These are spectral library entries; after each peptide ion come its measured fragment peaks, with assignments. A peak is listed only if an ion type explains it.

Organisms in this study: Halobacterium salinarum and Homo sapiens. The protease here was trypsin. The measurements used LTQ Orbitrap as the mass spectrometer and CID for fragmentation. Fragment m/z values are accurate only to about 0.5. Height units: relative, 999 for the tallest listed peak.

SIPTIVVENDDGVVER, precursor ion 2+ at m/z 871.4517
1. 304.1/41 = y2
2. 403.2/139 = y3
3. 494.1/45 = b5-H2O
4. 512.2/27 = b5
5. 559.3/52 = y5
6. 560.4/22 = y5 isotope
7. 611.2/30 = b6
8. 674.3/34 = y6
9. 762.8/95 = y14-H2O^2+ or y14-NH3^2+
10. 771.9/999 = y14^2+
11. 903.3/98 = y8
12. 1032.4/107 = y9
13. 1131.5/80 = y10
14. 1230.5/78 = y11
Probability: 99%

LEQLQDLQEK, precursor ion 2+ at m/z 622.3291
1. 215.0/62 = a2
2. 243.0/199 = b2
3. 258.0/162 = y2-H2O
4. 276.1/197 = y2
5. 353.1/93 = b3-H2O
6. 371.0/308 = b3
7. 386.1/170 = y3-H2O
8. 404.1/380 = y3
9. 456.2/111 = a4
10. 484.0/416 = b4
11. 501.2/830 = y8^2+
12. 517.3/378 = y4
13. 565.7/83 = y9^2+
14. 594.3/81 = b5-H2O
15. 595.2/124 = b5-NH3
16. 596.1/64 = b5-NH3 isotope
17. 612.2/387 = b5
18. 632.2/656 = y5
19. 633.2/52 = y5 isotope
20. 710.4/53 = b6-NH3
21. 727.2/286 = b6
22. 743.2/133 = y6-NH3
23. 760.2/999 = y6
24. 822.3/116 = b7-H2O
25. 840.2/428 = b7
26. 873.4/795 = y7
27. 874.3/92 = y7 isotope
28. 951.2/52 = b8-NH3
29. 968.3/268 = b8
30. 969.3/89 = b8 isotope
31. 984.4/274 = y8-NH3
32. 1001.4/872 = y8
33. 1002.4/106 = y8 isotope
34. 1080.3/70 = b9-NH3
35. 1097.3/189 = b9
Probability: 99%

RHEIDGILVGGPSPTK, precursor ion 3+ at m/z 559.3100
1. 345.2/37 = y3
2. 371.6/73 = y8^2+
3. 411.2/127 = b7^2+
4. 428.2/74 = y9^2+
5. 467.7/600 = b8^2+
6. 517.2/999 = b9^2+
7. 529.2/136 = y5
8. 545.7/468 = b10^2+
9. 574.2/299 = b11^2+
10. 586.3/274 = y6
11. 625.2/23 = y7-H2O
12. 643.3/827 = y7
13. 644.3/80 = y7 isotope
14. 666.3/131 = b13^2+
15. 742.3/178 = y8
16. 743.4/31 = y8 isotope
17. 765.5/134 = b15^2+
18. 821.3/151 = b7
19. 822.2/37 = b7 isotope
20. 934.5/129 = b8
Probability: 99%

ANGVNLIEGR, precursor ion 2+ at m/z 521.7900
1. 232.1/72 = y2
2. 324.0/39 = b4-H2O
3. 342.0/47 = b4
4. 361.1/151 = y3
5. 474.1/213 = y4
6. 475.1/33 = y4 isotope
7. 512.7/999 = prec-H2O^2+
8. 552.1/85 = b6-NH3
9. 587.2/57 = y5
10. 665.2/54 = b7-NH3
11. 701.3/381 = y6
12. 702.5/55 = y6 isotope
13. 794.2/45 = b8-NH3
14. 800.4/30 = y7
15. 801.2/15 = y7 isotope
16. 811.2/42 = b8
17. 857.4/126 = y8
18. 858.5/16 = y8 isotope
Probability: 90%

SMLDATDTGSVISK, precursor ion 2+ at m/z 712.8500
1. 234.0/166 = y2
2. 347.2/159 = y3
3. 518.3/218 = b5
4. 533.3/168 = y5
5. 590.3/216 = y6
6. 601.1/155 = b6-H2O
7. 603.8/478 = y12^2+
8. 619.0/199 = b6
9. 691.3/308 = y7
10. 703.9/999 = prec-H2O^2+
11. 806.4/477 = y8
12. 807.5/293 = y8 isotope
13. 892.1/149 = b9
14. 907.3/576 = y9
15. 978.3/592 = y10
16. 1060.3/129 = b11-H2O
17. 1078.2/130 = b11
18. 1093.4/451 = y11
19. 1173.5/361 = b12-H2O
20. 1191.3/503 = b12
21. 1206.6/237 = y12
Probability: 99%